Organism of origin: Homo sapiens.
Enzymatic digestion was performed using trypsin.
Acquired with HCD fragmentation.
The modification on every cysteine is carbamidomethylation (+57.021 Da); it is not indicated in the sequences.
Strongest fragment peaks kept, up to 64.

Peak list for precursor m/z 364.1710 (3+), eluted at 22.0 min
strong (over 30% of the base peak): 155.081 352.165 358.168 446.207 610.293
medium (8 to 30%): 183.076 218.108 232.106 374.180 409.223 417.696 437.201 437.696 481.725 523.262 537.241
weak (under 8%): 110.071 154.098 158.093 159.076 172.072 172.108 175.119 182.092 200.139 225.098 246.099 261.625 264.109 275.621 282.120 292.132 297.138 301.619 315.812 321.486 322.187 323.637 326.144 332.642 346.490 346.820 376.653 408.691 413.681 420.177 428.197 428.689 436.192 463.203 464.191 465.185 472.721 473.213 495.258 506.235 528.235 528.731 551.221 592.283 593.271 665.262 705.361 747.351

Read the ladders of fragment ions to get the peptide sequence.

Precursor neutral mass is 1089.491 Da (m/z 364.1710, charge state 3+).

y fragments, read from the C-terminus, starting with one water and one proton (19.018):
y1 175.119: +156.101 = R
y2 322.187: +147.068 = F
y3 409.223: +87.036 = S
y4 523.262: +114.039 = N
y5 610.293: +87.031 = S
y6 747.351: +137.058 = H
From the final y ion to the whole peptide (MH+): 343.15 = a gap (residues unknown)

Reading, N- to C-terminus: [343.15]HSNSFR (unresolved stretches are given as masses).

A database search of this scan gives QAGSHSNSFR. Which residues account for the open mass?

QAGS weighs 343.149, for the gap of 343.15.
Total: 1089.495 Da calculated, 1089.491 Da from the precursor.

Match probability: 99%
Marked peaks:
- imm H, 110.07
- y1-NH3, 158.09
- a2, 172.11
- y1, 175.12
- b2-H2O, 182.09
- b2-NH3, 183.08
- SH internal, 225.10
- b5-H2O(2+), 232.11
- GSH-H2O internal, 264.11
- b6-H2O(2+), 275.62
- GSH internal, 282.12
- y5-NH3(2+), 297.14
- y9(3+), 321.49
- y2, 322.19
- b4-H2O, 326.14
- b7-H2O(2+), 332.64
- precursor-H2O(3+), 358.17
- y6(2+), 374.18
- b8-NH3(2+), 376.65
- y7-H2O(2+), 408.69
- y3, 409.22
- y7(2+), 417.70
- y8-H2O(2+), 437.20
- y8-NH3(2+), 437.70
- y8(2+), 446.21
- b5-H2O, 463.20
- b5-NH3, 464.19
- y9-H2O(2+), 472.72
- y9-NH3(2+), 473.21
- y9(2+), 481.73
- y4-NH3, 506.24
- y4, 523.26
- b6-NH3, 551.22
- y5-H2O, 592.28
- y5-NH3, 593.27
- y5, 610.29
- b7-NH3, 665.26
- y6, 747.35